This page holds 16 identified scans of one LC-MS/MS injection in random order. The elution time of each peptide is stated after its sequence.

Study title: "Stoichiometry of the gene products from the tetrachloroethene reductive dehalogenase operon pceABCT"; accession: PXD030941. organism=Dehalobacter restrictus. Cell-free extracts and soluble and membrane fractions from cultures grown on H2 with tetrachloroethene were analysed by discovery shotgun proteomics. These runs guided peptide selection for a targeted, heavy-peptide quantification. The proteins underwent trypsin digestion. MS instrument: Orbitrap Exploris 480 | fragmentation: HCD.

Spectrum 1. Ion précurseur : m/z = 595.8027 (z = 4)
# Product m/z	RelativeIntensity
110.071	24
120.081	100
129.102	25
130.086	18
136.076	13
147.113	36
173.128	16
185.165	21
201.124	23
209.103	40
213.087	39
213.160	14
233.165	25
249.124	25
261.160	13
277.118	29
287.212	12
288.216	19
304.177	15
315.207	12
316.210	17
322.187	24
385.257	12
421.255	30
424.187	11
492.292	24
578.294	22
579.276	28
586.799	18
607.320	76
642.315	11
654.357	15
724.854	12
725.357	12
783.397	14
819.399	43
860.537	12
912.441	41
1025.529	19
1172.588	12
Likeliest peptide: HALVADPDLFEFIEEHADAIK
Certainty: 0.99
Identified fragments: 147.113 = y1 | 654.357 = y6 | 783.397 = y7 | 912.441 = y8 | 1025.529 = y9 | 1172.588 = y10 | 586.799 = y10(2+) | 724.854 = y12(2+) | 209.103 = b2 | 322.187 = b3 | 421.255 = b4 | 492.292 = b5 | 607.320 = b6 | 819.399 = b8 | 129.102 = y1-H2O | 130.086 = y1-NH3 | 642.315 = y11-H2O(2+) | 304.177 = b3-H2O | 185.165 = LV-CO internal | 213.087 = DP internal | 213.160 = LV internal | 233.165 = LF-CO internal | 249.124 = FE-CO internal | 261.160 = LF internal | 277.118 = FE internal | 424.187 = FEF internal | 110.071 = H immonium | 120.081 = F immonium | 725.357 = y12(2+) isotope
RT (min): 72.7

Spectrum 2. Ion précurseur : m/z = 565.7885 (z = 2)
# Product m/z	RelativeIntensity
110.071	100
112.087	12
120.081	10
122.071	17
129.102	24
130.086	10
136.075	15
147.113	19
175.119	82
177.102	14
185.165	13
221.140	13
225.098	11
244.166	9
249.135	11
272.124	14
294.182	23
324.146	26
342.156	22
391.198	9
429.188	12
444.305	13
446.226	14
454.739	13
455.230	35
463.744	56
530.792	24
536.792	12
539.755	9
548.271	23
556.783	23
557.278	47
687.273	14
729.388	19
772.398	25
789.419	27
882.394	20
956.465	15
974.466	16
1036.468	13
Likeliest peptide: GFHSEEIRR
Certainty: 0.99
Identified fragments: 175.119 = y1 | 444.305 = y3 | 789.419 = y6 | 463.744 = y7(2+) | 342.156 = b3 | 429.188 = b4 | 687.273 = b6 | 956.465 = b8 | 772.398 = y6-NH3 | 454.739 = y7-H2O(2+) | 455.230 = y7-NH3(2+) | 324.146 = b3-H2O | 177.102 = a2 | 556.783 = p-H2O(2+) | 557.278 = p-NH3(2+) | 225.098 = HS internal | 110.071 = H immonium | 112.087 = R-NH3 immonium | 120.081 = F immonium
RT (min): 33.9

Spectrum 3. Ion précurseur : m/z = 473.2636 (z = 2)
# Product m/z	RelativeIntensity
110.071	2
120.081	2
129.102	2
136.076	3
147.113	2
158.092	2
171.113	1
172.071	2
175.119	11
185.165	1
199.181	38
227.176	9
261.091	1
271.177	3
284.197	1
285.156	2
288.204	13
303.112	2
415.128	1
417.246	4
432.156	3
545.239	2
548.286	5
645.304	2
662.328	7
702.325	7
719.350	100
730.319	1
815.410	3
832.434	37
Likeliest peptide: ILGNMEIR
Certainty: 0.99
Identified fragments: 175.119 = y1 | 288.204 = y2 | 417.246 = y3 | 548.286 = y4 | 662.328 = y5 | 719.350 = y6 | 832.434 = y7 | 227.176 = b2 | 284.197 = b3 | 158.092 = y1-NH3 | 271.177 = y2-NH3 | 645.304 = y5-NH3 | 702.325 = y6-NH3 | 815.410 = y7-NH3 | 199.181 = a2 | 171.113 = LG internal | 172.071 = GN internal | 261.091 = ME internal | 285.156 = LGN internal | 303.112 = GNM internal | 432.156 = GNME internal
RT (min): 53.5

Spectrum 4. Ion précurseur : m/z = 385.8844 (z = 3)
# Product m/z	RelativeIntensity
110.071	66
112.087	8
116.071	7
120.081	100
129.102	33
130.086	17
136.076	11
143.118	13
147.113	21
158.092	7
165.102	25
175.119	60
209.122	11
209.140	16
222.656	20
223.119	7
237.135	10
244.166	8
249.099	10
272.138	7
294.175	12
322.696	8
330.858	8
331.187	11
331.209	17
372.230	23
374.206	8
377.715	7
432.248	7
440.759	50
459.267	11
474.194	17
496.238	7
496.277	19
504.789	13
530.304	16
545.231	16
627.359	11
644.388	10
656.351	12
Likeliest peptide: FQHVAELRR
Certainty: 0.99
Identified fragments: 175.119 = y1 | 222.656 = y3(2+) | 644.388 = y5 | 322.696 = y5(2+) | 372.230 = y6(2+) | 440.759 = y7(2+) | 294.175 = y7(3+) | 504.789 = y8(2+) | 158.092 = y1-NH3 | 627.359 = y5-NH3 | 432.248 = y7-NH3(2+) | 496.277 = y8-NH3(2+) | 209.140 = HV-CO internal | 237.135 = HV internal | 110.071 = H immonium | 112.087 = R-NH3 immonium | 120.081 = F immonium
RT (min): 38.3

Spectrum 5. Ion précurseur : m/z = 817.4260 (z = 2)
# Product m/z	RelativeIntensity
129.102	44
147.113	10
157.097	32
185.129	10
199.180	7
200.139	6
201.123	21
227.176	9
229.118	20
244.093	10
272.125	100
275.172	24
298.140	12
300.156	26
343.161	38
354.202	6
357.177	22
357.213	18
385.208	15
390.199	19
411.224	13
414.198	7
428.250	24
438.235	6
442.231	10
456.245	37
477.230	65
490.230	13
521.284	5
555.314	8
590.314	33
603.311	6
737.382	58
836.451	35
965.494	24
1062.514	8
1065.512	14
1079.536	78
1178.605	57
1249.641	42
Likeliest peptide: GVDLAVNEVFISDGAK
Certainty: 0.99
Identified fragments: 147.113 = y1 | 275.172 = y3 | 390.199 = y4 | 477.230 = y5 | 590.314 = y6 | 737.382 = y7 | 836.451 = y8 | 965.494 = y9 | 1079.536 = y10 | 1178.605 = y11 | 1249.641 = y12 | 157.097 = b2 | 272.125 = b3 | 385.208 = b4 | 456.245 = b5 | 555.314 = b6 | 200.139 = y2-H2O | 201.123 = y2-NH3 | 1062.514 = y10-NH3 | 438.235 = b5-H2O | 129.102 = a2 | 357.213 = a4 | 428.250 = a5 | 185.129 = LA internal | 229.118 = DL internal | 244.093 = NE internal | 300.156 = DLA internal | 343.161 = VNE internal | 414.198 = AVNE internal | 442.231 = VNEV internal | 490.230 = NEVF internal
RT (min): 65.3

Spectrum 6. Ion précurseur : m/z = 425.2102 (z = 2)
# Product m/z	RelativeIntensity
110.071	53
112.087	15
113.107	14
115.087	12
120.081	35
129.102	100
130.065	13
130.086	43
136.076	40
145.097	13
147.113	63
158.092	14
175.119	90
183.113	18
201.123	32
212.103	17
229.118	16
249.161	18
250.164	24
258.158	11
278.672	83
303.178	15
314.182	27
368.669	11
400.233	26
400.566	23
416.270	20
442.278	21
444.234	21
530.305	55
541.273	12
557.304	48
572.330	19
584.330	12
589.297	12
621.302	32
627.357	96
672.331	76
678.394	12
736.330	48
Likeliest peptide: LDDIM[Oxidation]AR
Certainty: 0.98
Identified fragments: 175.119 = y1 | 621.302 = y5 | 736.330 = y6 | 368.669 = y6(2+) | 229.118 = b2 | 158.092 = y1-NH3 | 442.278 = y4-CH4SO | 557.304 = y5-CH4SO | 672.331 = y6-CH4SO | 201.123 = a2 | 112.087 = R-NH3 immonium
RT (min): 38.9

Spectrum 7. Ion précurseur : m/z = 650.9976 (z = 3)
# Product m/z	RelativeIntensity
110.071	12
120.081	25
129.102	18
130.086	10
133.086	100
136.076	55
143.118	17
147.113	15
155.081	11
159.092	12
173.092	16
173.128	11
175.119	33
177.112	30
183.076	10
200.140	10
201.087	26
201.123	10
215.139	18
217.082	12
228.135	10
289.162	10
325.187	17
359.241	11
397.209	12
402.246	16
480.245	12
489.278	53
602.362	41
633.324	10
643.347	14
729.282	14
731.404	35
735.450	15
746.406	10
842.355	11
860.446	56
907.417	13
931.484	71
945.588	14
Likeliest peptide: EALTTYNNLAEELSLNR
Certainty: 0.99
Identified fragments: 175.119 = y1 | 289.162 = y2 | 402.246 = y3 | 489.278 = y4 | 602.362 = y5 | 731.404 = y6 | 860.446 = y7 | 931.484 = y8 | 201.087 = b2 | 907.417 = b8 | 183.076 = b2-H2O | 397.209 = b4-H2O | 173.092 = a2 | 173.128 = LS-CO internal | 200.140 = NL-CO internal | 201.123 = LS internal | 215.139 = LT internal | 228.135 = NL internal | 136.076 = Y immonium
RT (min): 66.9

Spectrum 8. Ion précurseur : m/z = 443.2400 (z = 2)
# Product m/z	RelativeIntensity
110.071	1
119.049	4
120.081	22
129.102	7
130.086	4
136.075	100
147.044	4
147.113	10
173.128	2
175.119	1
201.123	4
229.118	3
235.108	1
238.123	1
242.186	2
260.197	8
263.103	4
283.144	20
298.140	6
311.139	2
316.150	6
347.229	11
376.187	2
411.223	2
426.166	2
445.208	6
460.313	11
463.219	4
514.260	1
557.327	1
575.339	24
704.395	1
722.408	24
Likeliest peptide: YFDLSLK
Certainty: 0.99
Identified fragments: 147.113 = y1 | 260.197 = y2 | 347.229 = y3 | 460.313 = y4 | 575.339 = y5 | 722.408 = y6 | 311.139 = b2 | 426.166 = b3 | 129.102 = y1-H2O | 130.086 = y1-NH3 | 242.186 = y2-H2O | 557.327 = y5-H2O | 704.395 = y6-H2O | 283.144 = a2 | 173.128 = LS-CO internal | 201.123 = LS internal | 229.118 = DL internal | 235.108 = FD-CO internal | 263.103 = FD internal | 298.140 = DLS-H2O internal | 316.150 = DLS internal | 376.187 = FDL internal | 463.219 = FDLS internal | 120.081 = F immonium | 136.075 = Y immonium
RT (min): 60.5

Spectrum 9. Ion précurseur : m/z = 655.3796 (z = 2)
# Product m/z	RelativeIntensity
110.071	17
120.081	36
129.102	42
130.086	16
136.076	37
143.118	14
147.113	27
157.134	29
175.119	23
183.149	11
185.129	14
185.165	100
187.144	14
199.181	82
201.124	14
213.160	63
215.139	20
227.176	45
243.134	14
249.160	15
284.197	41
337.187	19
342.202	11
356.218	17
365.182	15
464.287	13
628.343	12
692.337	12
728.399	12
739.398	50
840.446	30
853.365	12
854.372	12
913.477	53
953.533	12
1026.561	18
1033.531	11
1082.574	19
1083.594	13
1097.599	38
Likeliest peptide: VIAIGQTYFAVK
Certainty: 0.99
Identified fragments: 147.113 = y1 | 464.287 = y4 | 728.399 = y6 | 913.477 = y8 | 1026.561 = y9 | 1097.599 = y10 | 213.160 = b2 | 284.197 = b3 | 129.102 = y1-H2O | 130.086 = y1-NH3 | 185.165 = a2 | 157.134 = IA-CO internal | 185.129 = IA internal | 120.081 = F immonium | 136.076 = Y immonium
RT (min): 63.1

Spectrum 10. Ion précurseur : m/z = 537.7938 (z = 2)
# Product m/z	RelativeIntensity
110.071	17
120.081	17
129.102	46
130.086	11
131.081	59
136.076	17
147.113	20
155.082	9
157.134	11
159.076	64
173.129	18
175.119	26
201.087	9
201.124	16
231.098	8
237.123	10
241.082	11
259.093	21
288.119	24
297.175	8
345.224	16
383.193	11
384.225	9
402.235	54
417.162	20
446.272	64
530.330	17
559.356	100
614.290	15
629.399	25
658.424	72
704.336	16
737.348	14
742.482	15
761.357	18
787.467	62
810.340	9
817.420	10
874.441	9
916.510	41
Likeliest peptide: SAEEVITAVR
Certainty: 0.99
Identified fragments: 175.119 = y1 | 345.224 = y3 | 446.272 = y4 | 559.356 = y5 | 658.424 = y6 | 787.467 = y7 | 916.510 = y8 | 159.076 = b2 | 288.119 = b3 | 417.162 = b4 | 131.081 = a2 | 201.087 = AE internal | 231.098 = EE-CO internal | 241.082 = EE-H2O internal | 259.093 = EE internal
Probably mixed in: QDKPGIDIIVKPGTK, charge 3, m/z 536.98; its peaks: 147.113 = y1 | 402.235 = y4 | 530.330 = y5 | 629.399 = y6 | 742.482 = y7
RT (min): 50.5

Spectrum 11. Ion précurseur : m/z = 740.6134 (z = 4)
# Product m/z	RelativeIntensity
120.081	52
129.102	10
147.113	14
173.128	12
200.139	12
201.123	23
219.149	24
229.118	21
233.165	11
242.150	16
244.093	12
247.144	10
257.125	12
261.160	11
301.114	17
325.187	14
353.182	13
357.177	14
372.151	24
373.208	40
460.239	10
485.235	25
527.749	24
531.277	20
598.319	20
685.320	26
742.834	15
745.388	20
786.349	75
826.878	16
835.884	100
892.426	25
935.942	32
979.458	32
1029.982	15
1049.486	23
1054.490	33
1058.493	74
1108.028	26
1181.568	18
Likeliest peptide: IDQGAIFVGTSSIVSDSIDHRDDASPEK
Certainty: 0.99
Identified fragments: 147.113 = y1 | 373.208 = y3 | 460.239 = y4 | 531.277 = y5 | 1054.490 = y9 | 527.749 = y9(2+) | 685.320 = y12(2+) | 742.834 = y13(2+) | 786.349 = y14(2+) | 835.884 = y15(2+) | 892.426 = y16(2+) | 935.942 = y17(2+) | 979.458 = y18(2+) | 1029.982 = y19(2+) | 1058.493 = y20(2+) | 1108.028 = y21(2+) | 1181.568 = y22(2+) | 229.118 = b2 | 357.177 = b3 | 485.235 = b5 | 598.319 = b6 | 745.388 = b7 | 129.102 = y1-H2O | 826.878 = y15-H2O(2+) | 1049.486 = y20-H2O(2+) | 201.123 = a2 | 219.149 = FV-CO internal | 233.165 = IF-CO internal | 242.150 = GAI internal | 244.093 = DQ internal | 247.144 = FV internal | 257.125 = QGA internal | 261.160 = IF internal | 301.114 = DQG internal | 372.151 = DQGA internal | 120.081 = F immonium
RT (min): 62.2

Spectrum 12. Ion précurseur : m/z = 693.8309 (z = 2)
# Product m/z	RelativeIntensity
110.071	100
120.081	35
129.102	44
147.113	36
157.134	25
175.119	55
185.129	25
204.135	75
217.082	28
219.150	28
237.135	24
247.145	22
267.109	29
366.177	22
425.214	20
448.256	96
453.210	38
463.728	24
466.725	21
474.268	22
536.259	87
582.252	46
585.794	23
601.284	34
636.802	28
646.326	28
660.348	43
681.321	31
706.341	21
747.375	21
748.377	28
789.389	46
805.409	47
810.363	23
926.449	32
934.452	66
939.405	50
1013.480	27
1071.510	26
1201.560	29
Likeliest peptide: TDVHEVEEPFGK
Certainty: 0.99
Identified fragments: 147.113 = y1 | 204.135 = y2 | 448.256 = y4 | 706.341 = y6 | 805.409 = y7 | 934.452 = y8 | 1071.510 = y9 | 536.259 = y9(2+) | 585.794 = y10(2+) | 217.082 = b2 | 453.210 = b4 | 582.252 = b5 | 681.321 = b6 | 810.363 = b7 | 939.405 = b8 | 129.102 = y1-H2O | 425.214 = a4 | 237.135 = VH internal | 267.109 = HE internal | 366.177 = VHE internal | 110.071 = H immonium | 120.081 = F immonium
RT (min): 48.3

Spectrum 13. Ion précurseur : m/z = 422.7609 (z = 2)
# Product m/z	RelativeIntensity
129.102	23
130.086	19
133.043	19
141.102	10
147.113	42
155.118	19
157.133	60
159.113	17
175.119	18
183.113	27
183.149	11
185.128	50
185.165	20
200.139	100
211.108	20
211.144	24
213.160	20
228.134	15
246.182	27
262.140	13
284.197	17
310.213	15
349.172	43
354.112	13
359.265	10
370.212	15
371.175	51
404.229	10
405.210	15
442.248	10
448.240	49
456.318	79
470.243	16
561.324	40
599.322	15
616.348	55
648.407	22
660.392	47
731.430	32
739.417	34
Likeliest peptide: LAVIVSDK
Certainty: 0.99
Identified fragments: 147.113 = y1 | 262.140 = y2 | 349.172 = y3 | 448.240 = y4 | 561.324 = y5 | 660.392 = y6 | 731.430 = y7 | 185.128 = b2 | 284.197 = b3 | 129.102 = y1-H2O | 130.086 = y1-NH3 | 157.133 = a2
RT (min): 49.1

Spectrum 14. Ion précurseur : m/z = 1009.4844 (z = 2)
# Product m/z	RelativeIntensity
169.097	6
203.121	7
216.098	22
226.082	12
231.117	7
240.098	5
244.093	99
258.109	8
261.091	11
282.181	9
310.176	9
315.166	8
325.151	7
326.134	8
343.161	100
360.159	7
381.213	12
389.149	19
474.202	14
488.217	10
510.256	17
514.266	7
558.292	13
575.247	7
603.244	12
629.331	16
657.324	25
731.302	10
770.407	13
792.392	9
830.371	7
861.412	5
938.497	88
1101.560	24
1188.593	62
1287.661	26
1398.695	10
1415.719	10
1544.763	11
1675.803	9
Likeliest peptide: NEVMEQVSYPALFEAYK
Certainty: 0.99
Identified fragments: 310.176 = y2 | 381.213 = y3 | 510.256 = y4 | 657.324 = y5 | 770.407 = y6 | 938.497 = y8 | 1101.560 = y9 | 1188.593 = y10 | 1287.661 = y11 | 1415.719 = y12 | 1544.763 = y13 | 1675.803 = y14 | 244.093 = b2 | 343.161 = b3 | 474.202 = b4 | 603.244 = b5 | 731.302 = b6 | 830.371 = b7 | 1398.695 = y12-NH3 | 226.082 = b2-H2O | 325.151 = b3-H2O | 326.134 = b3-NH3 | 216.098 = a2 | 315.166 = a3 | 575.247 = a5 | 169.097 = PA internal | 203.121 = VM-CO internal | 231.117 = VM internal | 240.098 = EQ-H2O internal | 258.109 = EQ internal | 261.091 = ME internal | 282.181 = PAL internal | 360.159 = EVM internal | 389.149 = MEQ internal | 488.217 = VMEQ internal | 558.292 = PALFE internal | 629.331 = PALFEA internal
RT (min): 69.1

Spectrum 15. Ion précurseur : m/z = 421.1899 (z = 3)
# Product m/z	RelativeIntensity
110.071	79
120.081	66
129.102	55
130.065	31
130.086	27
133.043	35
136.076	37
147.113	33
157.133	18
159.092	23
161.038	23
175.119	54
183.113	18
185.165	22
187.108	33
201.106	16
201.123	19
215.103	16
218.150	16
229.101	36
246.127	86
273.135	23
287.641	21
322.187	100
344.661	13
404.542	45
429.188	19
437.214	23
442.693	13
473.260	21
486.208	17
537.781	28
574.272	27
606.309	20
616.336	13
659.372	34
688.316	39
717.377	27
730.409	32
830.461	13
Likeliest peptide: C[Carbamidomethyl]INWNHDFR
Certainty: 0.99
Identified fragments: 175.119 = y1 | 322.187 = y2 | 437.214 = y3 | 574.272 = y4 | 287.641 = y4(2+) | 688.316 = y5 | 344.661 = y5(2+) | 429.188 = y6-NH3(2+) | 486.208 = y7-NH3(2+) | 133.043 = a1 | 246.127 = a2 | 110.071 = H immonium | 120.081 = F immonium | 159.092 = W immonium
RT (min): 50.5

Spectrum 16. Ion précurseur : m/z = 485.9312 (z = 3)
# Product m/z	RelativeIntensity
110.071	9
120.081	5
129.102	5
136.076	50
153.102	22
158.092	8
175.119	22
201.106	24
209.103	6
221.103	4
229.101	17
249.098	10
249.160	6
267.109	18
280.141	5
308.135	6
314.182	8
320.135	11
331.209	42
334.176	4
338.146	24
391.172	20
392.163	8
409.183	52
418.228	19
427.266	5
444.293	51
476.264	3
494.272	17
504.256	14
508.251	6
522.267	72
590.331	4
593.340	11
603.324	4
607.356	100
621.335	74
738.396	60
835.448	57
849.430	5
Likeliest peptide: EHAALVPMYLGVR
Certainty: 0.99
Identified fragments: 175.119 = y1 | 331.209 = y3 | 444.293 = y4 | 607.356 = y5 | 738.396 = y6 | 835.448 = y7 | 418.228 = y7(2+) | 267.109 = b2 | 338.146 = b3 | 409.183 = b4 | 522.267 = b5 | 621.335 = b6 | 849.430 = b8 | 158.092 = y1-NH3 | 314.182 = y3-NH3 | 427.266 = y4-NH3 | 590.331 = y5-NH3 | 249.098 = b2-H2O | 320.135 = b3-H2O | 391.172 = b4-H2O | 504.256 = b5-H2O | 603.324 = b6-H2O | 494.272 = a5 | 593.340 = a6 | 201.106 = PM-CO internal | 209.103 = HA internal | 229.101 = PM internal | 280.141 = HAA internal | 334.176 = YLG internal | 392.163 = PMY internal | 110.071 = H immonium | 136.076 = Y immonium
RT (min): 61.1